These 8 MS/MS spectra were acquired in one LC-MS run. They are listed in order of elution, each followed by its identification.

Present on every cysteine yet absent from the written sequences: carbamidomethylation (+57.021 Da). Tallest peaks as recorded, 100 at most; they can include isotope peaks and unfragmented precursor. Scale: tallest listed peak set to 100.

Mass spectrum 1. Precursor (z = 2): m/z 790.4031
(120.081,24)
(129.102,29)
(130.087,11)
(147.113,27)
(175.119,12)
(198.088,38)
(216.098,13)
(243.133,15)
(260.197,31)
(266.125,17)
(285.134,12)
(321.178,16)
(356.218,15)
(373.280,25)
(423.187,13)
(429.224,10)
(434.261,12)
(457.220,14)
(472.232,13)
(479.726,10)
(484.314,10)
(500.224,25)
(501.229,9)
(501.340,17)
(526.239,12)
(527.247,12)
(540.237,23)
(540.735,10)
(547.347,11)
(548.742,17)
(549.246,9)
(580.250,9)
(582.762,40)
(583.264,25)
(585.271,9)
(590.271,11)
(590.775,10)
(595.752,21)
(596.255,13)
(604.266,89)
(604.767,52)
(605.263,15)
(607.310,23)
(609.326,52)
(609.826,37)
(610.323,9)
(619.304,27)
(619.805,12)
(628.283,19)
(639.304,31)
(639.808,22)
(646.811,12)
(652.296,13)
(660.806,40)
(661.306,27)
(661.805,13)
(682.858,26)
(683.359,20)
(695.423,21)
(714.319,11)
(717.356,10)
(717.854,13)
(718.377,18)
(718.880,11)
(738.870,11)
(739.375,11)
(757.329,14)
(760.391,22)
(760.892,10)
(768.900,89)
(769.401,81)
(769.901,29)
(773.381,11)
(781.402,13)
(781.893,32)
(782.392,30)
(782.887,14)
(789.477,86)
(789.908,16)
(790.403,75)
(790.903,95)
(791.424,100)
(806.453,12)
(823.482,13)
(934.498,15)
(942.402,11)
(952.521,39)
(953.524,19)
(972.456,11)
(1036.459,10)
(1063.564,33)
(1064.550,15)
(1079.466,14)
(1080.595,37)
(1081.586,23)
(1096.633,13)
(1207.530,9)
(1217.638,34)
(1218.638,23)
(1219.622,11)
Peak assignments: 147.11 (y(1)+) | 260.20 (y(2)+) | 373.28 (y(3)+) | 501.34 (y(4)+) | 695.42 (y(6)+) | 823.48 (y(7)+) | 952.52 (y(8)+) | 1080.60 (y(9)+) | 1217.64 (y(10)+) | 609.33 (y(10)++) | 682.86 (y(11)++) | 718.38 (y(12)++) | 216.10 (b(2)+) | 500.22 (b(4)+) | 628.28 (b(5)+) | 757.33 (b(6)+) | 942.40 (b(8)+) | 1079.47 (b(9)+) | 540.24 (b(9)++) | 1207.53 (b(10)+) | 604.27 (b(10)++) | 660.81 (b(11)++) | 717.36 (b(12)++) | 129.10 (y(1)-H2O+) | 130.09 (y(1)-NH3+) | 484.31 (y(4)-NH3+) | 806.45 (y(7)-NH3+) | 934.50 (y(8)-H2O+) | 1063.56 (y(9)-NH3+) | 198.09 (b(2)-H2O+) | 595.75 (b(10)-NH3++) | 652.30 (b(11)-NH3++) | 472.23 (a(4)+) | 781.40 (p-H2O++) | 781.89 (p-NH3++) | 790.40 (p++) | 266.13 (HQ internal) | 285.13 (FH internal) | 120.08 (imm. F) | 501.23 (b(4)+ M+1) | 540.74 (b(9)++ M+1) | 596.26 (b(10)-NH3++ M+1) | 604.77 (b(10)++ M+1) | 609.83 (y(10)++ M+1) | 610.32 (y(10)++ M+2) | 661.31 (b(11)++ M+1) | 661.81 (b(11)++ M+2) | 683.36 (y(11)++ M+1) | 717.85 (b(12)++ M+1) | 718.88 (y(12)++ M+1) | 782.39 (p-NH3++ M+1) | 782.89 (p-NH3++ M+2) | 790.90 (p++ M+1) | 953.52 (y(8)+ M+1) | 1218.64 (y(10)+ M+1)
Peptide: (+43.01)-TAFHQEQGHQLLK [99%]
Mods: carbamylation on the N-terminus
Elemental formula: C69H106N22O21
Backbone bonds with an ion: 12 of 12
Protein: Thiopurine S-methyltransferase (TPMT, P51580)
Position in protein: 38-50
Order not fixed by the main ion series: none

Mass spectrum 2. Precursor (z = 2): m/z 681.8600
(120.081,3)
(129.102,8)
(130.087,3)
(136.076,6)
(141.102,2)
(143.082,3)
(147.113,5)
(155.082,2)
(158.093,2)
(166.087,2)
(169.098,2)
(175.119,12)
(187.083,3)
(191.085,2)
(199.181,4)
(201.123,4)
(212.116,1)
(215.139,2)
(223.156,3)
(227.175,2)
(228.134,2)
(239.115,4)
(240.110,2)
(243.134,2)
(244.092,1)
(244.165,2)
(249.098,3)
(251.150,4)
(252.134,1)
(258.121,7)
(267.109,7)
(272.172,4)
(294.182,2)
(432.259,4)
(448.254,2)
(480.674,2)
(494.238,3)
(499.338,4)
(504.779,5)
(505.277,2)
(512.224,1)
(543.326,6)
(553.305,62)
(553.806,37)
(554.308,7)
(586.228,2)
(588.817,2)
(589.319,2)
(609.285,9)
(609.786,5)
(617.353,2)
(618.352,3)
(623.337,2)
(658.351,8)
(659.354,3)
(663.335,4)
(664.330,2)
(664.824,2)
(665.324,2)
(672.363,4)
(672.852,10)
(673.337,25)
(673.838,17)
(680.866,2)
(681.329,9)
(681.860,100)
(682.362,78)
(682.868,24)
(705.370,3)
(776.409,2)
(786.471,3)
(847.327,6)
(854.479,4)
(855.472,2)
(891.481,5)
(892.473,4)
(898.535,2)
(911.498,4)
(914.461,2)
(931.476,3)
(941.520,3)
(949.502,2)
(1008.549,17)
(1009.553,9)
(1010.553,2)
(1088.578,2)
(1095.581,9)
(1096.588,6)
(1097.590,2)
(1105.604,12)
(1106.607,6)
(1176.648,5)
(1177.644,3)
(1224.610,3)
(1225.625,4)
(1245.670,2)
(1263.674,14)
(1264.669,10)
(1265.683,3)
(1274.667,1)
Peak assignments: 175.12 (y(1)+) | 432.26 (y(4)+) | 658.35 (y(6)+) | 854.48 (y(8)+) | 911.50 (y(9)+) | 1008.55 (y(10)+) | 504.78 (y(10)++) | 1105.60 (y(11)+) | 553.31 (y(11)++) | 1176.65 (y(12)+) | 588.82 (y(12)++) | 1263.67 (y(13)+) | 158.09 (y(1)-NH3+) | 1088.58 (y(11)-NH3+) | 1245.67 (y(13)-H2O+) | 623.34 (y(13)-H2O++) | 672.85 (p-H2O++) | 673.34 (p-NH3++) | 681.86 (p++) | 141.10 (AP-CO internal) | 155.08 (PG internal) | 169.10 (AP internal) | 201.12 (SI internal) | 252.13 (PPG internal) | 294.18 (PVP internal) | 448.25 (PPGPV internal) | 505.28 (y(10)++ M+1) | 553.81 (y(11)++ M+1) | 554.31 (y(11)++ M+2) | 589.32 (y(12)++ M+1) | 659.35 (y(6)+ M+1) | 673.84 (p-NH3++ M+1) | 682.36 (p++ M+1) | 682.87 (p++ M+2) | 1009.55 (y(10)+ M+1) | 1010.55 (y(10)+ M+2) | 1106.61 (y(11)+ M+1) | 1177.64 (y(12)+ M+1) | 1264.67 (y(13)+ M+1) | 1265.68 (y(13)+ M+2)
Peptide: (+42.01)-GSAPPGPVPEGSIR [90%]
Mods: acetylation on the N-terminus
Elemental formula: C59H95N17O20
Backbone bonds with an ion: 9 of 13
Protein: Glutathione S-transferase omega-1 (GSTO1, P78417)
Position in protein: 12-25
Order not fixed by the main ion series: P7-V8, P9-E10, G11-I13

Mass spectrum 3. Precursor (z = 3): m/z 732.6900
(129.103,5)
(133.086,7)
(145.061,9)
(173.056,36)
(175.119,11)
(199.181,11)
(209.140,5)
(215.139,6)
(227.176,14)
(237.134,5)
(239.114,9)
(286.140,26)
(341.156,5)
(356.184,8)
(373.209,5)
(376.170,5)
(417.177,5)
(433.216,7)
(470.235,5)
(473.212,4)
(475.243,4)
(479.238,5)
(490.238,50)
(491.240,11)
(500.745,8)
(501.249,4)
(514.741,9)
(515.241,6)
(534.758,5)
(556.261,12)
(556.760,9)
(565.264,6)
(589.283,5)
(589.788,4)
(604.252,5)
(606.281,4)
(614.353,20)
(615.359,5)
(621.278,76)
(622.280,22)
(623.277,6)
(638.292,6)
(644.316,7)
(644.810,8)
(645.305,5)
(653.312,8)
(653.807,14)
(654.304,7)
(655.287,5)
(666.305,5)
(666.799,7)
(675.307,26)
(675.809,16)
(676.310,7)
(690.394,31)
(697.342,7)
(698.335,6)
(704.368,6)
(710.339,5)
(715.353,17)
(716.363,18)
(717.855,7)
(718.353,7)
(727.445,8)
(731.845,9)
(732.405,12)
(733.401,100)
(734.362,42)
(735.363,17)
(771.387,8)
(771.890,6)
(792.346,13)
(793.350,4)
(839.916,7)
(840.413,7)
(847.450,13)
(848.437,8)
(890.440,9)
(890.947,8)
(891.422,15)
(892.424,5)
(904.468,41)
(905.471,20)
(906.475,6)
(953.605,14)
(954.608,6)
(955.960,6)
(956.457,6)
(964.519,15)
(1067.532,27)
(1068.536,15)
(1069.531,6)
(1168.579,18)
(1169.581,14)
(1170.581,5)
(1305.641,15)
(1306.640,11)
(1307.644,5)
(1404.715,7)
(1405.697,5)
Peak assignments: 175.12 (y(1)+) | 433.22 (y(4)+) | 490.24 (y(5)+) | 621.28 (y(6)+) | 734.36 (y(7)+) | 847.45 (y(8)+) | 904.47 (y(9)+) | 1067.53 (y(10)+) | 1168.58 (y(11)+) | 1305.64 (y(12)+) | 1404.72 (y(13)+) | 771.39 (y(14)++) | 839.92 (y(15)++) | 890.44 (y(16)++) | 955.96 (y(17)++) | 173.06 (b(1)+) | 286.14 (b(2)+) | 417.18 (b(3)+) | 655.29 (b(5)+) | 792.35 (b(6)+) | 891.42 (b(7)+) | 514.74 (b(8)++) | 565.26 (b(9)++) | 675.31 (b(11)++) | 473.21 (y(5)-NH3+) | 604.25 (y(6)-NH3+) | 644.32 (y(12)-H2O++) | 644.81 (y(12)-NH3++) | 556.26 (b(9)-H2O++) | 666.31 (b(11)-H2O++) | 145.06 (a(1)+) | 199.18 (LI-CO internal) | 209.14 (HV-CO internal) | 227.18 (LI internal) | 237.13 (HV internal) | 239.11 (TH internal) | 475.24 (THHV internal) | 501.25 (VHTY internal) | 491.24 (y(5)+ M+1) | 515.24 (b(8)++ M+1) | 556.76 (b(9)-H2O++ M+1) | 622.28 (y(6)+ M+1) | 675.81 (b(11)++ M+1) | 676.31 (b(11)++ M+2) | 735.36 (y(7)+ M+1) | 771.89 (y(14)++ M+1) | 793.35 (b(6)+ M+1) | 840.41 (y(15)++ M+1) | 890.95 (y(16)++ M+1) | 892.42 (b(7)+ M+1) | 905.47 (y(9)+ M+1) | 906.48 (y(9)+ M+2) | 956.46 (y(17)++ M+1) | 1068.54 (y(10)+ M+1) | 1069.53 (y(10)+ M+2) | 1169.58 (y(11)+ M+1) | 1170.58 (y(11)+ M+2) | 1306.64 (y(12)+ M+1) | 1307.64 (y(12)+ M+2)
Peptide: (+43.01)-ELMTHHVHTYGLIMGGSNR [90%]
Mods: carbamylation on the N-terminus
Elemental formula: C93H146N30O28S2
Backbone bonds with an ion: 16 of 18
Protein: ATP-dependent RNA helicase DDX18 (DDX18, Q9NVP1)
Position in protein: 273-291
Order not fixed by the main ion series: G16-N18

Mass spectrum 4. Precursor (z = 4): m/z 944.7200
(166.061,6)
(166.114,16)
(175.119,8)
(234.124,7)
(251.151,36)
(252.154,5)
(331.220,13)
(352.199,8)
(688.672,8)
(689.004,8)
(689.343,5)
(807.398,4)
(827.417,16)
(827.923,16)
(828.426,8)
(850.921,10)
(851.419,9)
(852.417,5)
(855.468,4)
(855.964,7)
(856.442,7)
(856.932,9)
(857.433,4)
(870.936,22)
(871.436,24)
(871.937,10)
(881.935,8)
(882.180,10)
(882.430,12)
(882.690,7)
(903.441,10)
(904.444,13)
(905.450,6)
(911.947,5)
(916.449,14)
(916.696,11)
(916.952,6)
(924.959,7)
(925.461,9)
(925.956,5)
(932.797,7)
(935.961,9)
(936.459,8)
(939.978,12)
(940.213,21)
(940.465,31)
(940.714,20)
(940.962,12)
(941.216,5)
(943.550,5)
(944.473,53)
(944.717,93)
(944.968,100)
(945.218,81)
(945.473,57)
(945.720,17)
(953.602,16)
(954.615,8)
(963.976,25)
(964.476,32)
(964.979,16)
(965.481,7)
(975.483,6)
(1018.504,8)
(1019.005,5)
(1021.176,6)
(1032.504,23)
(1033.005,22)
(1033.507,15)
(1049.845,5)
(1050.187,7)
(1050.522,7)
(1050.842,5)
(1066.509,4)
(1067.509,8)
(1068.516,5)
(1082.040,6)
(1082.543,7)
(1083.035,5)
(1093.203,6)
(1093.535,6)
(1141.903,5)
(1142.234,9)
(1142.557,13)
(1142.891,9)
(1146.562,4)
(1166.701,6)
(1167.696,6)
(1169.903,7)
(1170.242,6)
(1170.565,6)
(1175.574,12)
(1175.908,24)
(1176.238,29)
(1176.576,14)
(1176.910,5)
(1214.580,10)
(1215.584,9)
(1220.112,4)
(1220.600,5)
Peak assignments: 175.12 (y(1)+) | 331.22 (y(2)+) | 166.11 (y(2)++) | 827.42 (y(15)++) | 870.94 (y(16)++) | 963.98 (y(17)++) | 1032.50 (y(18)++) | 688.67 (y(18)+++) | 1082.04 (y(19)++) | 1049.85 (y(27)+++) | 1141.90 (y(29)+++) | 1175.57 (y(30)+++) | 881.94 (y(30)++++) | 251.15 (b(2)+) | 352.20 (b(3)+) | 924.96 (b(15)++) | 916.45 (b(15)-NH3++) | 940.21 (p-NH3++++) | 944.47 (p++++) | 252.15 (b(2)+ M+1) | 689.00 (y(18)+++ M+1) | 689.34 (y(18)+++ M+2) | 827.92 (y(15)++ M+1) | 828.43 (y(15)++ M+2) | 871.44 (y(16)++ M+1) | 871.94 (y(16)++ M+2) | 882.18 (y(30)++++ M+1) | 882.43 (y(30)++++ M+2) | 916.95 (b(15)-NH3++ M+1) | 925.46 (b(15)++ M+1) | 925.96 (b(15)++ M+2) | 940.47 (p-NH3++++ M+1) | 940.71 (p-NH3++++ M+2) | 940.96 (p-NH3++++ M+3) | 944.72 (p++++ M+1) | 944.97 (p++++ M+2) | 945.22 (p++++ M+3) | 964.48 (y(17)++ M+1) | 964.98 (y(17)++ M+2) | 965.48 (y(17)++ M+3) | 1033.01 (y(18)++ M+1) | 1033.51 (y(18)++ M+2) | 1050.19 (y(27)+++ M+1) | 1050.52 (y(27)+++ M+2) | 1082.54 (y(19)++ M+1) | 1142.23 (y(29)+++ M+1) | 1175.91 (y(30)+++ M+1) | 1176.24 (y(30)+++ M+2) | 1176.58 (y(30)+++ M+3)
Peptide: LHTFESHKDEIFQVHWSPHNETILASSGTDRR selected as M+1 [90%]
Mods: none
Elemental formula: C166H248N50O52
Backbone bonds with an ion: 10 of 31
Protein: Histone-binding protein RBBP7 (RBBP7, Q16576)
Position in protein: 309-340
Order not fixed by the main ion series: L1-H2, F4-E5, S6-Q13, P18-D30

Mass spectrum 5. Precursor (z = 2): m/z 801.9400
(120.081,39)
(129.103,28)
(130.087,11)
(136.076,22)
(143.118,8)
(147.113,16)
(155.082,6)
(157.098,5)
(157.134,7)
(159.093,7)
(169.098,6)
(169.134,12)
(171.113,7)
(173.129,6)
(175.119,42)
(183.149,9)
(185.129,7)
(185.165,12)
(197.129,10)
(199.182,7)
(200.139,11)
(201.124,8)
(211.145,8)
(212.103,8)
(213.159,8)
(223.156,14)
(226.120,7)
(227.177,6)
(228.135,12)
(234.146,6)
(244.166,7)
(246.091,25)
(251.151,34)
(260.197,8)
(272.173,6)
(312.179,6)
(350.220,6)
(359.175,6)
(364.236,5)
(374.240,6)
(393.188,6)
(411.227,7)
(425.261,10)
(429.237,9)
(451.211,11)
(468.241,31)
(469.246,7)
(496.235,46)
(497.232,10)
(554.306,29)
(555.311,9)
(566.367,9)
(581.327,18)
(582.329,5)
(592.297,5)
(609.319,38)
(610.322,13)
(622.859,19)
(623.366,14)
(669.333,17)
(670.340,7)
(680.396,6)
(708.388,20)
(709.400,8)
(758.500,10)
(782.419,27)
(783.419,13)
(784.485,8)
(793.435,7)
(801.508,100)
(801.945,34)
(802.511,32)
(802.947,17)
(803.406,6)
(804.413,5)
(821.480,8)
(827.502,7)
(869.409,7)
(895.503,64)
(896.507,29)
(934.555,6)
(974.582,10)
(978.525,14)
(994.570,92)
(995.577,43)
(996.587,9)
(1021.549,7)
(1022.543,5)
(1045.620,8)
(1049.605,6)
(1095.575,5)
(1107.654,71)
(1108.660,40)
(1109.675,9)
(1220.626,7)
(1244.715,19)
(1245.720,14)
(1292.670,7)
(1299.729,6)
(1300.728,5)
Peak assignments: 175.12 (y(1)+) | 312.18 (y(2)+) | 425.26 (y(3)+) | 554.31 (y(4)+) | 669.33 (y(5)+) | 782.42 (y(6)+) | 895.50 (y(7)+) | 994.57 (y(8)+) | 1107.65 (y(9)+) | 1244.72 (y(10)+) | 622.86 (y(10)++) | 246.09 (b(2)+) | 359.18 (b(3)+) | 496.24 (b(4)+) | 609.32 (b(5)+) | 708.39 (b(6)+) | 821.48 (b(7)+) | 934.56 (b(8)+) | 592.30 (b(5)-NH3+) | 468.24 (a(4)+) | 581.33 (a(5)+) | 680.40 (a(6)+) | 793.44 (p-NH3++) | 801.95 (p++) | 185.17 (LV-CO internal) | 199.18 (LI-CO internal) | 200.14 (NL-CO internal) | 213.16 (LV internal) | 223.16 (LH-CO internal) | 227.18 (LI internal) | 228.14 (NL internal) | 251.15 (LH internal) | 350.22 (HLV internal) | 364.24 (LHL internal) | 469.25 (a(4)+ M+1) | 555.31 (y(4)+ M+1) | 582.33 (a(5)+ M+1) | 610.32 (b(5)+ M+1) | 623.37 (y(10)++ M+1) | 670.34 (y(5)+ M+1) | 783.42 (y(6)+ M+1) | 896.51 (y(7)+ M+1) | 995.58 (y(8)+ M+1) | 996.59 (y(8)+ M+2) | 1108.66 (y(9)+ M+1) | 1245.72 (y(10)+ M+1)
Peptide: MNLHLVLIDELHR [99%]
Mods: none
Elemental formula: C71H119N21O19S
Backbone bonds with an ion: 11 of 12
Protein: Exocyst complex component 4 (EXOC4, Q96A65)
Position in protein: 186-198
Order not fixed by the main ion series: M1-N2

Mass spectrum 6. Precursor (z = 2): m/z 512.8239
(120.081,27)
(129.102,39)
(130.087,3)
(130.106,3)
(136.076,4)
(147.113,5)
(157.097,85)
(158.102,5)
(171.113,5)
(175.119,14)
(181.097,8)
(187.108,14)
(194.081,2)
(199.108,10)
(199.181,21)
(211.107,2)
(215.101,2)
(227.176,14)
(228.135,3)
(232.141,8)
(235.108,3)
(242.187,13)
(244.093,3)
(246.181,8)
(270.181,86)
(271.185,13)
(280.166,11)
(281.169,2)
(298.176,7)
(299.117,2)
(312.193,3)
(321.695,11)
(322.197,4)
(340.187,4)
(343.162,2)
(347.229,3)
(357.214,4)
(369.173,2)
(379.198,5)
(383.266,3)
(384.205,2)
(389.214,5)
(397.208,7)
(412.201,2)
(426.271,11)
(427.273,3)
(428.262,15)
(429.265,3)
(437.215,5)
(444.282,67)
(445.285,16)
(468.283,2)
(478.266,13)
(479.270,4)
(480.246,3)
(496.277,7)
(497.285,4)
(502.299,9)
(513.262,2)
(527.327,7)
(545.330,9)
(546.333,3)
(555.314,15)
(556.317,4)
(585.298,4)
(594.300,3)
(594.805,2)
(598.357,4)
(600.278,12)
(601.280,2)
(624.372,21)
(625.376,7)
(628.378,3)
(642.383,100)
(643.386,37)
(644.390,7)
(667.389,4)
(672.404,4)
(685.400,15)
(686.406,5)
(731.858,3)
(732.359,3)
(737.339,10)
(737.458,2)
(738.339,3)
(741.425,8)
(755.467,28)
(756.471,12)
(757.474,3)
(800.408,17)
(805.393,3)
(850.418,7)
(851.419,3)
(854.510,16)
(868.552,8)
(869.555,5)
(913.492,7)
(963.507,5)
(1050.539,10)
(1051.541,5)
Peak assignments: 147.11 (y(1)+) | 246.18 (y(2)+) | 347.23 (y(3)+) | 444.28 (y(4)+) | 545.33 (y(5)+) | 642.38 (y(6)+) | 321.70 (y(6)++) | 755.47 (y(7)+) | 868.55 (y(8)+) | 157.10 (b(1)+) | 270.18 (b(2)+) | 383.27 (b(3)+) | 130.09 (y(1)-NH3+) | 426.27 (y(4)-H2O+) | 624.37 (y(6)-H2O+) | 737.46 (y(7)-H2O+) | 129.10 (a(1)+) | 242.19 (a(2)+) | 171.11 (PT-CO internal) | 181.10 (PT-H2O internal) | 199.11 (PT internal) | 199.18 (LL-CO internal) | 227.18 (LL internal) | 280.17 (PTV-H2O internal) | 298.18 (PTV internal) | 312.19 (LPT internal) | 397.21 (PTPT internal) | 496.28 (PTPTV internal) | 130.11 (a(1)+ M+1) | 158.10 (b(1)+ M+1) | 271.19 (b(2)+ M+1) | 281.17 (PTV-H2O internal M+1) | 322.20 (y(6)++ M+1) | 427.27 (y(4)-H2O+ M+1) | 445.29 (y(4)+ M+1) | 497.29 (PTPTV internal M+1) | 546.33 (y(5)+ M+1) | 625.38 (y(6)-H2O+ M+1) | 643.39 (y(6)+ M+1) | 644.39 (y(6)+ M+2) | 756.47 (y(7)+ M+1) | 757.47 (y(7)+ M+2) | 869.56 (y(8)+ M+1)
Peptide: (+43.01)-LLLPTPTVK [99%]
Mods: carbamylation on the N-terminus
Elemental formula: C48H85N11O13
Backbone bonds with an ion: 8 of 8
Protein: Cell division cycle and apoptosis regulator protein 1 (CCAR1, Q8IX12)
Position in protein: 1004-1012
Order not fixed by the main ion series: none
Probable co-eluting peptide: VQDVFSSTHSLLHYFDR, charge 4, m/z 513.50; its peaks: 175.12 (y(1)+) | 228.14 (b(2)+) | 343.16 (b(3)+) | 437.22 (y(3)+) | 600.28 (y(4)+) | 737.34 (y(5)+) | 850.42 (y(6)+) | 963.51 (y(7)+) | 1050.54 (y(8)+)

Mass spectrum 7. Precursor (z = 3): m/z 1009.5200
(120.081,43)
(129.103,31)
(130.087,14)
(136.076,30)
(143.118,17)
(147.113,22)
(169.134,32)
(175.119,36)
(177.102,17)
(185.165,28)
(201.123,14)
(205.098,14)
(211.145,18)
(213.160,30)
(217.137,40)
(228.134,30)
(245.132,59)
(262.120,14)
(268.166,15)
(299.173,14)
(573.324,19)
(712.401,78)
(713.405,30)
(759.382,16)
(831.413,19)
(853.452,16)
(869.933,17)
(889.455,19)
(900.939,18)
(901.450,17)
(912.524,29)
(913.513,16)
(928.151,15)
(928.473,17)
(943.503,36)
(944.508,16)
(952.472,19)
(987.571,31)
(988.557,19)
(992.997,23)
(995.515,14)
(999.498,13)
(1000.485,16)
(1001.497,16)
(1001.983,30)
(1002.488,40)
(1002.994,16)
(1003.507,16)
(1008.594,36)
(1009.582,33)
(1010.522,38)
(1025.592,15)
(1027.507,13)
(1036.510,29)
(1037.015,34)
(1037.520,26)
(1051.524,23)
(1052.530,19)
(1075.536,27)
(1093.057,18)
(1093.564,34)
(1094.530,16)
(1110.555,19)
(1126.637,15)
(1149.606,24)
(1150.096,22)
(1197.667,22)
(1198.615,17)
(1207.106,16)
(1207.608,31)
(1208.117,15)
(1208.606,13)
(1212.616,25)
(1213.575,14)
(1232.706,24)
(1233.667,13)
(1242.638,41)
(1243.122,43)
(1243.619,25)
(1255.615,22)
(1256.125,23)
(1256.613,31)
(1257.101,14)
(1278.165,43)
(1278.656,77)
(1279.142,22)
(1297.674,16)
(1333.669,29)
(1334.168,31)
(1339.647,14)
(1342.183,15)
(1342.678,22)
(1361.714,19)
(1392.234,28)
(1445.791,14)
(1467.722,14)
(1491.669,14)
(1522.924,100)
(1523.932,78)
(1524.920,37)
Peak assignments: 147.11 (y(1)+) | 1075.54 (y(10)+) | 1212.62 (y(11)+) | 900.94 (y(16)++) | 993.00 (y(18)++) | 1036.51 (y(19)++) | 1093.06 (y(20)++) | 1149.61 (y(21)++) | 1207.11 (y(22)++) | 1242.64 (y(23)++) | 1278.17 (y(24)++) | 1342.18 (y(25)++) | 245.13 (b(2)+) | 129.10 (y(1)-H2O+) | 130.09 (y(1)-NH3+) | 1000.49 (y(9)-H2O+) | 1027.51 (y(19)-H2O++) | 1198.62 (y(22)-NH3++) | 1333.67 (y(25)-NH3++) | 217.14 (a(2)+) | 299.17 (VQA internal) | 1001.50 (y(9)-H2O+ M+1) | 1037.02 (y(19)++ M+1) | 1037.52 (y(19)++ M+2) | 1093.56 (y(20)++ M+1) | 1207.61 (y(22)++ M+1) | 1208.12 (y(22)++ M+2) | 1278.66 (y(24)++ M+1) | 1334.17 (y(25)-NH3++ M+1) | 1342.68 (y(25)++ M+1)
Peptide: LMVQAADLLSAIHNSLHHGIQAQNDTTK [99%]
Mods: none
Elemental formula: C129H212N40O42S
Backbone bonds with an ion: 13 of 27
Protein: N-alpha-acetyltransferase 35, NatC auxiliary subunit (NAA35, Q5VZE5)
Position in protein: 264-291
Order not fixed by the main ion series: L1-M2, A11-I12, H13-H17, G19-T27

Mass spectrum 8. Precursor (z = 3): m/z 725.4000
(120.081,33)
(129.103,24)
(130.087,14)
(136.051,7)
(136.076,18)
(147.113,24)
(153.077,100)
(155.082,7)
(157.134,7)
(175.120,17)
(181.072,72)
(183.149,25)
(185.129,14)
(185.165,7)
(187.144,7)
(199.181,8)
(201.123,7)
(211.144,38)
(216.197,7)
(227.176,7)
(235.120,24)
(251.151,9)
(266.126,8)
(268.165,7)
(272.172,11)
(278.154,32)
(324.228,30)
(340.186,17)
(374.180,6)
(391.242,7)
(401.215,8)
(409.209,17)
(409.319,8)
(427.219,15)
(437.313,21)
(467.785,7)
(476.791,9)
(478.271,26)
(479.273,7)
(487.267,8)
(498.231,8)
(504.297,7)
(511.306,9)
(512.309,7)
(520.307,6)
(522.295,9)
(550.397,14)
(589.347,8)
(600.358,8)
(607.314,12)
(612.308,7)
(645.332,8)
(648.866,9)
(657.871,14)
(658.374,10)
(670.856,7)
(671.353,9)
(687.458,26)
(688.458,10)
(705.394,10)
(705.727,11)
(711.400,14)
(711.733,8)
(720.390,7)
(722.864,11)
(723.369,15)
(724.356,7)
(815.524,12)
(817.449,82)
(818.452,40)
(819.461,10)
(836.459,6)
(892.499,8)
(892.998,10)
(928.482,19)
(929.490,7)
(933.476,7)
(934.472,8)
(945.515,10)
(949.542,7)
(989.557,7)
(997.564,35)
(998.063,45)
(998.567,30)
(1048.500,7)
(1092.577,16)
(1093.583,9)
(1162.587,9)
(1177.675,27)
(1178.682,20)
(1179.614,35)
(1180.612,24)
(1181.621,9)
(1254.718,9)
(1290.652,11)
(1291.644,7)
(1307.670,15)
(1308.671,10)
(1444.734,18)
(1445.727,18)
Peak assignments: 147.11 (y(1)+) | 278.15 (y(2)+) | 391.24 (y(3)+) | 478.27 (y(4)+) | 607.31 (y(5)+) | 817.45 (y(7)+) | 945.52 (y(8)+) | 1092.58 (y(9)+) | 1179.61 (y(10)+) | 1307.67 (y(11)+) | 1444.73 (y(12)+) | 722.86 (y(12)++) | 892.50 (y(15)++) | 997.56 (y(17)++) | 181.07 (b(1)+) | 504.30 (b(4)+) | 129.10 (y(1)-H2O+) | 130.09 (y(1)-NH3+) | 928.48 (y(8)-NH3+) | 1162.59 (y(10)-NH3+) | 1290.65 (y(11)-NH3+) | 645.33 (y(11)-H2O++) | 670.86 (b(11)-NH3++) | 153.08 (a(1)+) | 183.15 (PL-CO internal) | 199.18 (LL-CO internal) | 201.12 (SI internal) | 211.14 (PL internal) | 227.18 (LL internal) | 251.15 (LH internal) | 266.13 (HQ internal) | 324.23 (PLL internal) | 340.19 (PLE internal) | 427.22 (PLES internal) | 437.31 (PLLL internal) | 550.40 (PLLLL internal) | 687.46 (PLLLLH internal) | 120.08 (imm. F) | 479.27 (y(4)+ M+1) | 671.35 (b(11)-NH3++ M+1) | 688.46 (PLLLLH internal M+1) | 723.37 (y(12)++ M+1) | 818.45 (y(7)+ M+1) | 819.46 (y(7)+ M+2) | 893.00 (y(15)++ M+1) | 929.49 (y(8)-NH3+ M+1) | 998.06 (y(17)++ M+1) | 998.57 (y(17)++ M+2) | 1093.58 (y(9)+ M+1) | 1180.61 (y(10)+ M+1) | 1181.62 (y(10)+ M+2) | 1308.67 (y(11)+ M+1) | 1445.73 (y(12)+ M+1)
Peptide: (+43.01)-HPLLLLHQSFQPLESIMK [99%]
Mods: carbamylation on the N-terminus
Elemental formula: C100H160N26O26S
Backbone bonds with an ion: 14 of 17
Protein: Midasin (MDN1, Q9NU22)
Position in protein: 2037-2054
Order not fixed by the main ion series: P2-L3, P12-L13

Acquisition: Derived from Homo sapiens. Experimental condition: run type: fraction series; strain: HEK293; material: cells; dose: 250 µg peptide; fraction: 05. Enzyme: trypsin. Spectra were acquired by HCD fragmentation.